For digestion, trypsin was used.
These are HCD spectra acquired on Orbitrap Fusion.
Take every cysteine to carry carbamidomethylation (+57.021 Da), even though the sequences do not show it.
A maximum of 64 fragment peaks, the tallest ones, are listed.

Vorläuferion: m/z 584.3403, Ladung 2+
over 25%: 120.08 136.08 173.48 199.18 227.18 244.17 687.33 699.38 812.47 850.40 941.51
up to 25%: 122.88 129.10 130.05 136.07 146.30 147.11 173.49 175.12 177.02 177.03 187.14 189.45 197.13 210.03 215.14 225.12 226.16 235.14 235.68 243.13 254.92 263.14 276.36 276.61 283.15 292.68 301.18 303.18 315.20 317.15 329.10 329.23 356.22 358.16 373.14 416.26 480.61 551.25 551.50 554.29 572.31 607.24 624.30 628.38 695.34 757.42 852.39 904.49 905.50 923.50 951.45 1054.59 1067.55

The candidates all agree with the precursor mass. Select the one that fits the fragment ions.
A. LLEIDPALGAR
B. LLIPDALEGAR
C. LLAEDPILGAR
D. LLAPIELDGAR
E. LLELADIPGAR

LLEIDPALGAR (A). b and y ions matched to peaks: 10 for A, 5 for B, 6 for C, 5 for D and 8 for E.

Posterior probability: 99%
Fragment annotation:
175.12 → y1
199.18 → a2
227.18 → b2
292.68 → y6^2
303.18 → y3
356.22 → b3
358.16 → EID internal
416.26 → y4
699.38 → y7
812.47 → y8
923.50 → y9-H2O
941.51 → y9
1054.59 → y10